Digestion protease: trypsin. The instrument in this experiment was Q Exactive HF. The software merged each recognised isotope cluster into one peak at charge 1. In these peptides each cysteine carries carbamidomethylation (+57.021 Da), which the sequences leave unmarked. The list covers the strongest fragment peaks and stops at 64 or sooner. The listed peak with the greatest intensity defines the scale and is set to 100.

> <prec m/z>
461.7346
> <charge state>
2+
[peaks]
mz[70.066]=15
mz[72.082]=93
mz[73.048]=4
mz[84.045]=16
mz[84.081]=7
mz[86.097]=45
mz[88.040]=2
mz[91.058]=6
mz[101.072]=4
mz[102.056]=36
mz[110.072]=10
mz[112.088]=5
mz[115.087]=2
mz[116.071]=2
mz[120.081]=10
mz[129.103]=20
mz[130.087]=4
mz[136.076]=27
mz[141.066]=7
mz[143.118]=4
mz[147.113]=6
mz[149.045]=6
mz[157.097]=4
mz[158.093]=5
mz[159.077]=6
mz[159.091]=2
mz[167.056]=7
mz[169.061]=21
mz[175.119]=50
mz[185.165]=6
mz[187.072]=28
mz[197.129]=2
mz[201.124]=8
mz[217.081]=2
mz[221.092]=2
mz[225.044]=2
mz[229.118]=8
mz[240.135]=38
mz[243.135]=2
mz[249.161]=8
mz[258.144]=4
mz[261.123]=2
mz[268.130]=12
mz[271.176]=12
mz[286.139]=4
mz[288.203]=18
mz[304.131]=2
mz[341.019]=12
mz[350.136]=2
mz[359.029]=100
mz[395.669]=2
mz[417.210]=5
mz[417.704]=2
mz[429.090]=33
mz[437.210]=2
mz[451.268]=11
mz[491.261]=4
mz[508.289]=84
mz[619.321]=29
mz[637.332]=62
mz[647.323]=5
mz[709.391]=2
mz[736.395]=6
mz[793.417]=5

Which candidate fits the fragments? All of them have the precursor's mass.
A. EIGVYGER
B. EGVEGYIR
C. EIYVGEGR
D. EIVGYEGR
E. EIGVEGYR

The answer is B. Counting the matched b and y ions gives 4 for A, 9 for B, 3 for C, 3 for D and 3 for E.

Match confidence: near certain, 99%
Peaks accounted for:
* 175.119 = y1
* 288.203 = y2
* 451.268 = y3
* 508.289 = y4
* 637.332 = y5
* 736.395 = y6
* 793.417 = y7
* 187.072 = b2
* 286.139 = b3
* 158.093 = y1-NH3
* 271.176 = y2-NH3
* 491.261 = y4-NH3
* 619.321 = y5-H2O
* 169.061 = b2-H2O
* 268.130 = b3-H2O
* 102.056 = a1
* 159.077 = a2
* 258.144 = a3
* 129.103 = int GV-CO
* 157.097 = int GV
* 201.124 = int VE-CO
* 221.092 = int GY
* 229.118 = int VE
* 350.136 = int EGY
* 72.082 = imm. V
* 84.045 = imm. E-H2O
* 86.097 = imm. L/I
* 112.088 = imm. R-NH3
* 136.076 = imm. Y